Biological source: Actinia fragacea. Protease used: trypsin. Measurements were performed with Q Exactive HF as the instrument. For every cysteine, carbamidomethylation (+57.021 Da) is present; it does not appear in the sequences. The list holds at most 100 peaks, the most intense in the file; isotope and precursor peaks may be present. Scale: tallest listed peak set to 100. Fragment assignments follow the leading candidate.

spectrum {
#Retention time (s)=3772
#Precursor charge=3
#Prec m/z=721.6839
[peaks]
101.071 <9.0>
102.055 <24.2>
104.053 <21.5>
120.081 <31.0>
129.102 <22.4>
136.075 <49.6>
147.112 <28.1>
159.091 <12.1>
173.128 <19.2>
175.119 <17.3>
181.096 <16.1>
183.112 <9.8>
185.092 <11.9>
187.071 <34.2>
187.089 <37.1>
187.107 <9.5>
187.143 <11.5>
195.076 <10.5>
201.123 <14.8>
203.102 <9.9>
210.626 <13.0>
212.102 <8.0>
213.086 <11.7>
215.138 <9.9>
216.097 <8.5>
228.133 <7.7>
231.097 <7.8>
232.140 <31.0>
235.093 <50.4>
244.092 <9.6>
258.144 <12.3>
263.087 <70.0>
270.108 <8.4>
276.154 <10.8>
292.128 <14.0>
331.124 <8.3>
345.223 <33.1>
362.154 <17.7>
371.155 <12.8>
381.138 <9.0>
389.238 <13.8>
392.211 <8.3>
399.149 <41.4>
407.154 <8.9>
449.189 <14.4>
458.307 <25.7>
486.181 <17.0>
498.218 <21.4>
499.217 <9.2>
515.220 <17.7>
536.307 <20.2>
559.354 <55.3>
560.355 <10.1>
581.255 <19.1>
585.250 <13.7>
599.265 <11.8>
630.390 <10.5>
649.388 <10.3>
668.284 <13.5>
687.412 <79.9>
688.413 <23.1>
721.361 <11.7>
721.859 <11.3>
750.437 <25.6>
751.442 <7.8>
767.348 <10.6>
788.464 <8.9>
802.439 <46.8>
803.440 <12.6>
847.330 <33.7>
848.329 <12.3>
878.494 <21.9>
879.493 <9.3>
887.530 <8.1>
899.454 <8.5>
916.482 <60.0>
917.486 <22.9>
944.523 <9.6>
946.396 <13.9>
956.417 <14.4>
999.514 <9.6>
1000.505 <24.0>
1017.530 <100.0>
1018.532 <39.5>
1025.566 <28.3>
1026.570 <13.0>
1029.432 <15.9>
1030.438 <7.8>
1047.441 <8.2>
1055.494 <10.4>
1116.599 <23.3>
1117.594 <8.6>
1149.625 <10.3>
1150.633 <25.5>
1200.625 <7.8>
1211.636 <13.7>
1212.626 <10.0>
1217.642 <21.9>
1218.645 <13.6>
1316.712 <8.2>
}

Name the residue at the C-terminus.
It is arginine (R).

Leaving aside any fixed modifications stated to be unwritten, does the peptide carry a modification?
Nope.

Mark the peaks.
[(175.119, "y1 +R"), (232.140, "y2 +G"), (345.223, "y3 +L"), (458.307, "y4 +I"), (559.354, "y5 +T"), (630.390, "y6 +A"), (687.412, "y7 +G"), (802.439, "y8 +D"), (916.482, "y9 +N"), (1017.530, "y10 +T"), (1116.599, "y11 +V"), (1217.642, "y12 +T"), (1316.712, "y13 +V"), (263.087, "b2 +MM"), (362.154, "b3 +V"), (449.189, "b4 +S"), (847.330, "b8"), (946.396, "b9 +V"), (1047.441, "b10 +T"), (899.454, "y9-17"), (999.514, "y10-18"), (1000.505, "y10-17"), (1200.625, "y12-17"), (1029.432, "b10-18"), (235.093, "a2"), (173.128, "internal VT-28"), (183.112, "internal VT-18"), (185.092, "internal SP"), (187.071, "internal GE"), (187.107, "internal VS"), (187.143, "internal TI-28"), (201.123, "internal VT"), (213.086, "internal PD"), (215.138, "internal TI"), (216.097, "internal TN"), (244.092, "internal DGA"), (270.108, "internal PDG"), (331.124, "internal TND"), (399.149, "internal PDGE"), (498.218, "internal PDGEV"), (599.265, "internal PDGEVT"), (102.055, "imm. E"), (104.053, "imm. M"), (499.217, "internal PDGEV M+1"), (560.355, "y5 M+1"), (688.413, "y7 M+1"), (803.440, "y8 M+1"), (848.329, "b8 M+1"), (917.486, "y9 M+1"), (1018.532, "y10 M+1"), (1030.438, "b10-18 M+1"), (1117.594, "y11 M+1"), (1218.645, "y12 M+1")]

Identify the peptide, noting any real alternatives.
MMVSPDGEVTVTNDGATILGR, probability 99%

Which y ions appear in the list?
y1, y2, y3, y4, y5, y6, y7, y8, y9, y10, y11, y12 and y13.

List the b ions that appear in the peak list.
b2, b3, b4, b8, b9 and b10.